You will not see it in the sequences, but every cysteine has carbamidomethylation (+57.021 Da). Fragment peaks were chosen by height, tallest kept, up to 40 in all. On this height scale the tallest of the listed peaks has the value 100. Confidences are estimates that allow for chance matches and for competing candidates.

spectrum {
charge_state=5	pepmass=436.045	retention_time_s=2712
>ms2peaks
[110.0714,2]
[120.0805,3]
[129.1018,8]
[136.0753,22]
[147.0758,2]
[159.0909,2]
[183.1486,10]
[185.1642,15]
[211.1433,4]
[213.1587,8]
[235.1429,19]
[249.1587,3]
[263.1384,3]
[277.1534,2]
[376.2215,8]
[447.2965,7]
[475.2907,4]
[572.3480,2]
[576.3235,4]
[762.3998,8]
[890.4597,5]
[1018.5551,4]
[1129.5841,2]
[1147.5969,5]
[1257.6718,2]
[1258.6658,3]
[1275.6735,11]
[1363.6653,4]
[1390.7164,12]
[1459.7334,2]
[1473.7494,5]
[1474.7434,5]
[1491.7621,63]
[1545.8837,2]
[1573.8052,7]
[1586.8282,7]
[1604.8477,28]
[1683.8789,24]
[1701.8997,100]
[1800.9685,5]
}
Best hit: VIYVPLTDKEKQWSRWK (0.99)
Modifications: none
Formula: C103H158N26O26
Explained intensity: 92%
Bonds covered: 11 of 16
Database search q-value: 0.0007
Observed mass: 2175.189 Da
Stretches of unproven order: V1-I2, D8-K9, S14-K17
Peak labels:
576.3235,y4
762.3998,y5
890.4597,y6
1018.5551,y7
1147.5969,y8
1390.7164,y10
1491.7621,y11
1604.8477,y12
1701.8997,y13
1800.9685,y14
213.1587,b2
376.2215,b3
475.2907,b4
129.1018,y1-H2O
1129.5841,y8-H2O
1257.6718,y9-H2O
1258.6658,y9-NH3
1473.7494,y11-H2O
1474.7434,y11-NH3
1586.8282,y12-H2O
1683.8789,y13-H2O
185.1642,a2
447.2965,a4
183.1486,internal PL-CO
211.1433,internal PL
235.1429,internal YV-CO
249.1587,internal IY-CO
263.1384,internal YV
277.1534,internal IY
136.0753,Imm-Y
159.0909,Imm-W

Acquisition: Source species: Mus musculus. Sample details: extract: 80% acetonitrile supernatant, HLB solid phase extraction, reduced and alkylated peptides. No protease step here; the peptides were measured undigested. Instrument: Q Exactive.